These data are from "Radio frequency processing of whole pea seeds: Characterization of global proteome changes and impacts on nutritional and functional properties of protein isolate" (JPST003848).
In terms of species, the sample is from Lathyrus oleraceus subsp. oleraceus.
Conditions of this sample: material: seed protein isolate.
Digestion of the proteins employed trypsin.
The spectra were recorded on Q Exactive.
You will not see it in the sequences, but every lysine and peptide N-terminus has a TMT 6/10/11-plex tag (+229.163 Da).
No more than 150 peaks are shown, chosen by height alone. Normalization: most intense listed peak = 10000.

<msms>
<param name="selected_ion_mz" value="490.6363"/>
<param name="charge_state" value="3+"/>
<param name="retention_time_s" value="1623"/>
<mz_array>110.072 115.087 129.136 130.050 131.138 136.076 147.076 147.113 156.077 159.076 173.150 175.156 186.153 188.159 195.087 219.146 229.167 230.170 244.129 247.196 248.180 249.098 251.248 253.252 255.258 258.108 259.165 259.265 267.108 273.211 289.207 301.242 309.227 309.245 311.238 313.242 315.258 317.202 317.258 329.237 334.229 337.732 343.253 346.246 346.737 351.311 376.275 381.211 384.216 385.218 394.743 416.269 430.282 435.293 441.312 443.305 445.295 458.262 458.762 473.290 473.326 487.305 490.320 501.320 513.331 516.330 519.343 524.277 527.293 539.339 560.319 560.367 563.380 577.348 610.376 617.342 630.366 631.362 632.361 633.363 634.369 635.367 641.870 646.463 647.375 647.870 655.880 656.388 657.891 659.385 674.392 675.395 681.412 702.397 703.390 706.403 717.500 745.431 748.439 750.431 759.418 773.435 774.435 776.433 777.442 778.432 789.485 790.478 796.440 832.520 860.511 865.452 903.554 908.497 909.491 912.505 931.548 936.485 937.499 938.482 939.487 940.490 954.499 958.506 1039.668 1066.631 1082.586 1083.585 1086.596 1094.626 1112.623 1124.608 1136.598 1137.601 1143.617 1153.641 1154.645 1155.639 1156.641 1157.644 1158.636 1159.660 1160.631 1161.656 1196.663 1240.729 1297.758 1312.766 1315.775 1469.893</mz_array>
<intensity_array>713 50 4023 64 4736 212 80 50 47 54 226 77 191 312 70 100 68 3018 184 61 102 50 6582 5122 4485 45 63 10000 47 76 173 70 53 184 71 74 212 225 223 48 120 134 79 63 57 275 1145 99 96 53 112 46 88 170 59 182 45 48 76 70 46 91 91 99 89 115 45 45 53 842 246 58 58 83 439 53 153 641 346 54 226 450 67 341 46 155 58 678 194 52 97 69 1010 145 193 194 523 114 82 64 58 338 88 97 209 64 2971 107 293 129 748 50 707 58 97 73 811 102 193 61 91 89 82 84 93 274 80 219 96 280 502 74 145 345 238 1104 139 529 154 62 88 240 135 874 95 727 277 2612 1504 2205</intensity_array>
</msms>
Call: SKDAAYK
Probability: 0.99
Mods: only the fixed ones
Precursor mass error: +0.9 ppm
Share of listed intensity explained: 30%
Protein: Uncharacterized protein (KIW84_040763, A0A9D5AKI1)
Protein positions: 286-292
Species: Pisum sativum
Neutral mass: 1468.887 Da
Interpreted peaks: 129.136 is tag reporter, 131.138 is tag reporter, 136.076 is imm. Y, 230.170 is whole tag, 289.207 is a_1, 317.202 is b_1, 337.732 is b_2^2+, 376.275 is y_1, 539.339 is y_2, 577.348 is y_6^2+, 610.376 is y_3, 646.463 is a_2, 681.412 is y_4, 778.432 is y_5-H2O, 789.485 is b_3, 796.440 is y_5, 1066.631 is a_6, 1094.626 is b_6, 1469.893 is precursor